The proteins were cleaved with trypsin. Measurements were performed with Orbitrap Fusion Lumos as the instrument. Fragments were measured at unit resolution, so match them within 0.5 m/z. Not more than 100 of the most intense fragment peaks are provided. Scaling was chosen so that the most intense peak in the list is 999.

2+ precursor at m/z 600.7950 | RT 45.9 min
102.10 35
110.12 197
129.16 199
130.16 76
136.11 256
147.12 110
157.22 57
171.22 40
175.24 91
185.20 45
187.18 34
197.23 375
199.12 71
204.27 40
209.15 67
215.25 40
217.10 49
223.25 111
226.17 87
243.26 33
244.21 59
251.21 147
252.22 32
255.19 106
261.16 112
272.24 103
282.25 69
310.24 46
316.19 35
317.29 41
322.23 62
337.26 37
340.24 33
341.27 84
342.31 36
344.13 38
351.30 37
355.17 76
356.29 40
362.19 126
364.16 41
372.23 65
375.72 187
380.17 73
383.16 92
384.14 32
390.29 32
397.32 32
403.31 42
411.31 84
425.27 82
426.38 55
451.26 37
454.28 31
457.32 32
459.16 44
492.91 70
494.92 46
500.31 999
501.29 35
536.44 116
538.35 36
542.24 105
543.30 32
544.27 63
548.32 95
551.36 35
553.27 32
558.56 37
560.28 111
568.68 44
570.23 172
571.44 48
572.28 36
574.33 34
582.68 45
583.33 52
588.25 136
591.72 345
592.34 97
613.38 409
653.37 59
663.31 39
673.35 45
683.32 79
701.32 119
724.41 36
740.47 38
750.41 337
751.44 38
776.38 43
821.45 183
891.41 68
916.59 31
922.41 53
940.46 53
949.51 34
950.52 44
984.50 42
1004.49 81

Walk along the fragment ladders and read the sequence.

Charge 2+ and m/z 600.7950 put the neutral mass of the precursor at 1199.575 Da.

Series: y; read from: C-terminus; start: water plus a proton (19.018):
y1 175.24: +156.22 = R
y2 272.24: +97.00 = P
y3 403.31: +131.07 = M
y4 500.31: +97.00 = P
y5 613.38: +113.07 = L/I
y6 750.41: +137.03 = H
y7 821.45: +71.04 = A
y8 984.50: +163.05 = Y
From the last y ion to the intact peptide (MH+): 216.08 = a gap, perhaps D + T, or E + S

b fragments, read from the N-terminus, starting with one proton (1.007):
b2 217.10: +216.09 = a gap, perhaps D + T, or E + S
b3 380.17: +163.07 = Y
b4 451.26: +71.09 = A
b5 588.25: +136.99 = H
b6 701.32: +113.07 = L/I

Together the steps give (216.09 Da)YAHLPMPR, with each open stretch written as its mass. Each L may be isoleucine.

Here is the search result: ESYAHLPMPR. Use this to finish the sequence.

216.09: ES, 216.075 by calculation
Whole peptide: calculated 1199.576 Da, measured 1199.575.

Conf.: confident
Annotated peaks: a1 = 102.10; Imm-H = 110.12; Imm-Y = 136.11; y1 = 175.24; b2-H2O = 199.12; b2 = 217.10; y2-NH3 = 255.19; y2 = 272.24; b3-H2O = 362.19; y6(2+) = 375.72; b3 = 380.17; y3 = 403.31; y7(2+) = 411.31; b4 = 451.26; y4 = 500.31; y4+i = 501.29; y9(2+) = 536.44; a5 = 560.28; b5-H2O = 570.23; b5 = 588.25; precursor-H2O(2+) = 591.72; y5 = 613.38; a6 = 673.35; b6-H2O = 683.32; b6 = 701.32; y6 = 750.41; y6+i = 751.44; y7 = 821.45; y8 = 984.50